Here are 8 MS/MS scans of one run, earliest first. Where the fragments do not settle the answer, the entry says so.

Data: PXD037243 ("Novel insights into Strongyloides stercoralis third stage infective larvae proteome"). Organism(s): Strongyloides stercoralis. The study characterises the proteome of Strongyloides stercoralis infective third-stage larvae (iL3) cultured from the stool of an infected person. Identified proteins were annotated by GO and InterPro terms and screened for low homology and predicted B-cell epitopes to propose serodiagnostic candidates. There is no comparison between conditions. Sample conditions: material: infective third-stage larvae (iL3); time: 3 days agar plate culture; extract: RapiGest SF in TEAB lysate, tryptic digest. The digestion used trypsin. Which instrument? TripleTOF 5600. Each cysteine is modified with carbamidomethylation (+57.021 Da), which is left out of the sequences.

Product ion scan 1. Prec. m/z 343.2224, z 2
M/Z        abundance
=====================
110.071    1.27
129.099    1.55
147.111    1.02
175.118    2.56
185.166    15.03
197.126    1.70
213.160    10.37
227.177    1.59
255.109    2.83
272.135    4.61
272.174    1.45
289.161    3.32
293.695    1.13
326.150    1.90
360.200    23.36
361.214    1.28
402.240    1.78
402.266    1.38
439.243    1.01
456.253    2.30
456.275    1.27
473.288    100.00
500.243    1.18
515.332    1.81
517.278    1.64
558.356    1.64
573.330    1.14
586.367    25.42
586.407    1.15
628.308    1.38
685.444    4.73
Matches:
#1 VIGAGIR | 40%
#2 something unlisted | 60%
Peaks accounted for: y1 = 175.118; a2 = 185.166; b2 = 213.160; y5-17 = 456.253; y5 = 473.288; y6 = 586.367

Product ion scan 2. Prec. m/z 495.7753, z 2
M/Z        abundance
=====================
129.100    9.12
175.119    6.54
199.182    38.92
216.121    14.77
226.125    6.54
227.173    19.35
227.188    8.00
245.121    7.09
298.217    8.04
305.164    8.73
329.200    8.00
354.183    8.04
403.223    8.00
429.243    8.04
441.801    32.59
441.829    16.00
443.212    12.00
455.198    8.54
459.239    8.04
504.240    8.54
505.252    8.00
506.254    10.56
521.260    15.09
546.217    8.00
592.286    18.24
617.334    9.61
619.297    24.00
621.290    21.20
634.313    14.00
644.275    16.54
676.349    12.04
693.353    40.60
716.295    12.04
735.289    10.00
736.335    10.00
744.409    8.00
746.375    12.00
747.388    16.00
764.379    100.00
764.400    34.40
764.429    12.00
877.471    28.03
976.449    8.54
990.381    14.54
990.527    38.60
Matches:
#1 LLATAADTSK | 80%
#2 something unlisted | 20%
Peaks accounted for: a2 = 199.182; b2 = 227.173; b3 = 298.217; y5-17 = 504.240; y5 = 521.260; y6 = 592.286; y7 = 693.353; y8-18 = 746.375; y8 = 764.379; y9 = 877.471

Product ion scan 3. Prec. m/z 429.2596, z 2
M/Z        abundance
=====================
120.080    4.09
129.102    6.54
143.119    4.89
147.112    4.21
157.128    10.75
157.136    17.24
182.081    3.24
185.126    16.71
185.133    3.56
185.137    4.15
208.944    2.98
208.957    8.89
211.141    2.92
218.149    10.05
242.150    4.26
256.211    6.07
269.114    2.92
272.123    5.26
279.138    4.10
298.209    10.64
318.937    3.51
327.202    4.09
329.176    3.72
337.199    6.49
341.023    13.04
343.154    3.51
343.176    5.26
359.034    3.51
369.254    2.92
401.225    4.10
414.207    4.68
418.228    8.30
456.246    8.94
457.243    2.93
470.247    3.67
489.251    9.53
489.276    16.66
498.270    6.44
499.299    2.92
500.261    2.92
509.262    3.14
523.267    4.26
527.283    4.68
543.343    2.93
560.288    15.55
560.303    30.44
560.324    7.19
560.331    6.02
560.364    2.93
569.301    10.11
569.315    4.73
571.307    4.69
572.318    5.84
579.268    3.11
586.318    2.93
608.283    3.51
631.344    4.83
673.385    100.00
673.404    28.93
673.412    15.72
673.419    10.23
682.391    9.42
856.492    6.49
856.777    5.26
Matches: unassigned

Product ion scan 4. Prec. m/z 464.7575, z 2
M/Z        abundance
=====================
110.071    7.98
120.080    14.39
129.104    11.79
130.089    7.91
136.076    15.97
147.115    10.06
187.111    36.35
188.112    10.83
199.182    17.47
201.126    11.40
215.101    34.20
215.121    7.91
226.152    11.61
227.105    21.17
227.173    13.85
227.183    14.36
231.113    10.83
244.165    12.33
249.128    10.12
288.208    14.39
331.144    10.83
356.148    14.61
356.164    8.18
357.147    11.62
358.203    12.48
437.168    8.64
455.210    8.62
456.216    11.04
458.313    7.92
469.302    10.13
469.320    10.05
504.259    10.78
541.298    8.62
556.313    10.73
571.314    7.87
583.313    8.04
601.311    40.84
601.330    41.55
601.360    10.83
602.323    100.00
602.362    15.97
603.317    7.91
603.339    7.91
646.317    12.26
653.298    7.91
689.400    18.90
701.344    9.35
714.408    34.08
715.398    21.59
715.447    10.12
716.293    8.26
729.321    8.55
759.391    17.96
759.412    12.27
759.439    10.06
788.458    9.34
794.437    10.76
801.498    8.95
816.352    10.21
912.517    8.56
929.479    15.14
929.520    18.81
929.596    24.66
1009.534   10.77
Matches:
#1 DVIPEEVK | 70%
#2 something unlisted | 30%
Peaks accounted for: y1 = 147.115; a2 = 187.111; b2 = 215.101; y3-17 = 358.203; y4 = 504.259; y5-18 = 583.313; y5 = 601.311; y6 = 714.408

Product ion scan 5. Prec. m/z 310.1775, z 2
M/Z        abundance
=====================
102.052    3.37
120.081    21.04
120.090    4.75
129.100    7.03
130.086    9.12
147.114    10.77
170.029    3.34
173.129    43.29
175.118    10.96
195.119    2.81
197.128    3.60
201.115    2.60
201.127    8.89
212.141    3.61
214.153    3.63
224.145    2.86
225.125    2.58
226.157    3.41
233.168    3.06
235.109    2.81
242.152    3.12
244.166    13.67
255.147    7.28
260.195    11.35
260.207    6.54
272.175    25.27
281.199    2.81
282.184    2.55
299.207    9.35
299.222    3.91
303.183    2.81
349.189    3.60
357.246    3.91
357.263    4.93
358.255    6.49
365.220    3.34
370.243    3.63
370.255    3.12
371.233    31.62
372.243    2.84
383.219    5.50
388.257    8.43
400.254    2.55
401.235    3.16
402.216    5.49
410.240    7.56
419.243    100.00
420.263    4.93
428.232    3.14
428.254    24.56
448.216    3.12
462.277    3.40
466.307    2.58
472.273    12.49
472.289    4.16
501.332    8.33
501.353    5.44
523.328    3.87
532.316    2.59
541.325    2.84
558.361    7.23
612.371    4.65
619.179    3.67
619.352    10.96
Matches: none found

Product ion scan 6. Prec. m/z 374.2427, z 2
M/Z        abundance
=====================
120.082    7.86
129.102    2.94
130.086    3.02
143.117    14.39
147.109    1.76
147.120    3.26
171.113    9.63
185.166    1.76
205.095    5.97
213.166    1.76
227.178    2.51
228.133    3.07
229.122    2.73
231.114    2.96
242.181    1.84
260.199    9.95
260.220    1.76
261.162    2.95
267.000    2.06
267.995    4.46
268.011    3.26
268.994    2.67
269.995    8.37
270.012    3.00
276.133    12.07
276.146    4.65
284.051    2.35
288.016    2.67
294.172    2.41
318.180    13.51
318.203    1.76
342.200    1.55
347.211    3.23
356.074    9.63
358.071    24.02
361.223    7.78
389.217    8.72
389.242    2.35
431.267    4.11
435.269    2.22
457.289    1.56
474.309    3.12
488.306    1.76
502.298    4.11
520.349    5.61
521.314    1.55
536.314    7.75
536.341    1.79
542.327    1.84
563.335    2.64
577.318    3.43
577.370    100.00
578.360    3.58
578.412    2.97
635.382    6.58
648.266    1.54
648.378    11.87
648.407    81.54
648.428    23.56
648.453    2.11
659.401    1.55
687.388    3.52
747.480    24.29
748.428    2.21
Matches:
#1 VAGFLLK | 50%
#2 something unlisted | 50%
Peaks accounted for: immonium F = 120.082; y1-18 = 129.102; y1-17 = 130.086; a2 = 143.117; b2 = 171.113; int(GF) = 205.095; b3 = 228.133; y2 = 260.199; int(AGF) = 276.133; int(GFL) = 318.180; int(AGFL) = 389.217; int(GFLL) = 431.267; y4 = 520.349; y5 = 577.370; y6 = 648.407; prec = 747.480

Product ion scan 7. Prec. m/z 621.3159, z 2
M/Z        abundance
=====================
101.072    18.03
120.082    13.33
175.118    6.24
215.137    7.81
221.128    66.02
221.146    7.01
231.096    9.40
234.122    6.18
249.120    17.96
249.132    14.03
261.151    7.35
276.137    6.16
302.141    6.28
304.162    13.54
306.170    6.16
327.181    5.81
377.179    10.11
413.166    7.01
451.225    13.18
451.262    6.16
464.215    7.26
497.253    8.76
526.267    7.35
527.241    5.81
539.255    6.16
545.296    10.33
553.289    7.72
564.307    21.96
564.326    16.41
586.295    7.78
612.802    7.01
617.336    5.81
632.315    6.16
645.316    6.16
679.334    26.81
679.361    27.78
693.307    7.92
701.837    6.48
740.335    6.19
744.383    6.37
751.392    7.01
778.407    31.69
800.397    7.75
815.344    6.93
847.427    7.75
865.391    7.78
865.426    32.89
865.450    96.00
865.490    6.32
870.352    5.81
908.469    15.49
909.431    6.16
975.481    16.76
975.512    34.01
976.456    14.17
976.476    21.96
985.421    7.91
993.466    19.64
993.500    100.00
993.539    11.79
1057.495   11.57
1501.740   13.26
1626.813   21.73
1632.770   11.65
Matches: no confident match

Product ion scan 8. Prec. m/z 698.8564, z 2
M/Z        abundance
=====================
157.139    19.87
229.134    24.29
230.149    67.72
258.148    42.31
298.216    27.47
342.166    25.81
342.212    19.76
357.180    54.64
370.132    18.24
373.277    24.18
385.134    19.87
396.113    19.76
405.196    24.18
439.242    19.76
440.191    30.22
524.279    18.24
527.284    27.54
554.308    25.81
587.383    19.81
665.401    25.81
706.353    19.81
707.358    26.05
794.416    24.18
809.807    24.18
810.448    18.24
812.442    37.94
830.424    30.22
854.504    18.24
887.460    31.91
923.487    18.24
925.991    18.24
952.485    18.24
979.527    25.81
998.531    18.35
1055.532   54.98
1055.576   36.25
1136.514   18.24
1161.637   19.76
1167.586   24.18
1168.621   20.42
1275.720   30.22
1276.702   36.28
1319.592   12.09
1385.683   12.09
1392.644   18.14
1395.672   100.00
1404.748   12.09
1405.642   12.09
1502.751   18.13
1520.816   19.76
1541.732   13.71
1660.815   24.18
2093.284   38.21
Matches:
#1 [+42.0106]-ADLDQFYELIK | 55%
#2 something unlisted | 45%
Peaks accounted for: b3 = 342.166; y3 = 373.277; y6 = 812.442; y7-17 = 923.487; y8 = 1055.532; y9 = 1168.621